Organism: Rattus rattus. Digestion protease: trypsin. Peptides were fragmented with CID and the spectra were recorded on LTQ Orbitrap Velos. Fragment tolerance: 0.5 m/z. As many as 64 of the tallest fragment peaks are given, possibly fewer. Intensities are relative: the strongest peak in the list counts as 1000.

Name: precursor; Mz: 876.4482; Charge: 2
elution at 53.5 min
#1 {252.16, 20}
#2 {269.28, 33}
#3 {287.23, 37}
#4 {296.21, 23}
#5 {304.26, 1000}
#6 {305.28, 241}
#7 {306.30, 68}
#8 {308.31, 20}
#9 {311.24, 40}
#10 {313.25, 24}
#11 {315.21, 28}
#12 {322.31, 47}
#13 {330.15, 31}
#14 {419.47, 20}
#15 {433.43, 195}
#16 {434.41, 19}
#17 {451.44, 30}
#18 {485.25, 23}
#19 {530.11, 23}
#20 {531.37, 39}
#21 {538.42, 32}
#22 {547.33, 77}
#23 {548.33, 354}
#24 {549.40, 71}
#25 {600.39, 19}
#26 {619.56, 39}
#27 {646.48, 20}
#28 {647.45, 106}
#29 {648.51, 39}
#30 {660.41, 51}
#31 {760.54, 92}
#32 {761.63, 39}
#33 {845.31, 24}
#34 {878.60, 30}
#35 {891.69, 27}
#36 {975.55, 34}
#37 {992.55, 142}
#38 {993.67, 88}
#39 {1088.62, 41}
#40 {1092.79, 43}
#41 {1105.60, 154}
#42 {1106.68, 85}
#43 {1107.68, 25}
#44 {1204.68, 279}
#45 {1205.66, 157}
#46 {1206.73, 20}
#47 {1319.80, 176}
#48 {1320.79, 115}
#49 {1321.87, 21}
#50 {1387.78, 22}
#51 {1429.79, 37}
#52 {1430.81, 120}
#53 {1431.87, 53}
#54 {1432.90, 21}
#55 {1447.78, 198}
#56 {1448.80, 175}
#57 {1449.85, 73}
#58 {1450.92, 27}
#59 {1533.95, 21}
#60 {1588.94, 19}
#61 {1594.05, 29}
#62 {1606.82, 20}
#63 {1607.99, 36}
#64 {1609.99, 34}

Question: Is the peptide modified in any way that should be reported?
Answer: Yes, it has an iTRAQ 8-plex tag on the N-terminus and dioxidation on W6.

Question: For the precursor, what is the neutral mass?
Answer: 1750.882 Da, calculated as (m/z − 1.00728) × 2.

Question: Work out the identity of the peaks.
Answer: 304.26 (y2+), 547.33 (y4+), 878.60 (y6+), 992.55 (y7+), 1105.60 (y8+), 1204.68 (y9+), 548.33 (b2+), 647.45 (b3+), 760.54 (b4+), 1092.79 (b6+), 287.23 (y2-NH3+), 975.55 (y7-NH3+), 1088.62 (y8-NH3+), 531.37 (b2-NH3+), 1430.81 (b9-H2O+), 619.56 (a3+), 433.43 (b1+ or y3+), 1319.80 (b8+ or y10+), 549.40 (b2+ isotope), 648.51 (b3+ isotope), 761.63 (b4+ isotope), 993.67 (y7+ isotope), 1106.68 (y8+ isotope)

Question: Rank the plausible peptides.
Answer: [+304.2054]-QDVLNW[+31.9898]LNEER
Reliability: strong
Other possibilities: -

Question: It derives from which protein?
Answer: Protein phosphatase 6, regulatory subunit 3 (Ppp6r3, A0ABK0LZ23, Rattus norvegicus), residues 180 to 190.